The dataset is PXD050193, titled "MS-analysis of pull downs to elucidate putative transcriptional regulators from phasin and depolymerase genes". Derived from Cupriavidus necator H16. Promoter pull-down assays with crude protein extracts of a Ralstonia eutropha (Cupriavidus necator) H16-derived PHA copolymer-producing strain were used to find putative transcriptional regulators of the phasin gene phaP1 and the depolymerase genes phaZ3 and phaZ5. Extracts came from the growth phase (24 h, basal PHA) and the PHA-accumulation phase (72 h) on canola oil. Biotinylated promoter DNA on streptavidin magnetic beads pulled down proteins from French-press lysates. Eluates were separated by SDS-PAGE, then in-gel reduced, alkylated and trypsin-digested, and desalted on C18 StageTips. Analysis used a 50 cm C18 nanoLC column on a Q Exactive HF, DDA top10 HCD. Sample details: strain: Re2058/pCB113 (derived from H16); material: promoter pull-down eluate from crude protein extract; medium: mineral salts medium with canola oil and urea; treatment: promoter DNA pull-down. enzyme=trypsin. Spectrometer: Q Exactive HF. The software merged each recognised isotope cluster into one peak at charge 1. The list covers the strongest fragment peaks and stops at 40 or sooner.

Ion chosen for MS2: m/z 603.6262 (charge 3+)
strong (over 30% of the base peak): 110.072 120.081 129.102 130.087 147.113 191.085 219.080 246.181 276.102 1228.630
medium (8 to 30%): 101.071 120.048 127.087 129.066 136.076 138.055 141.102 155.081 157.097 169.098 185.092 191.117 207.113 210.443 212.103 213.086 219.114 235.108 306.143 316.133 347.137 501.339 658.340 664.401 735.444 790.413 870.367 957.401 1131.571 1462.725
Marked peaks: 147.11 [y1 +K], 246.18 [y2 +V], 501.34 [y5 +AAL], 664.40 [y6 +Y], 735.44 [y7 +A], 1131.57 [y11], 1228.63 [y12 +P], 658.34 [y13++ +S], 1462.73 [y14 +F], 129.07 [b2 +GA], 276.10 [b3 +M[Oxidation]], 347.14 [b4 +A], 129.10 [y1-H2O], 130.09 [y1-NH3], 212.10 [b3-CH4SO], 101.07 [a2], 157.10 [int SP-CO], 185.09 [int SP], 191.09 [int AM[Oxidation]-CO], 191.12 [int AF-CO], 207.11 [int FS-CO], 213.09 [int PD], 219.08 [int AM[Oxidation]], 219.11 [int AF], 235.11 [int FS], 306.14 [int AFS], 110.07 [imm H], 120.08 [imm F], 136.08 [imm Y]
Matches:
* GAM[Oxidation]AFSPDGSHAYAALVK (0.99)
Mods: oxidation on M3; Elemental formula: C80H121N21O25S; Monoisotopic mass: 1807.8563 Da; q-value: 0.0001; Observed mass: 1807.857 Da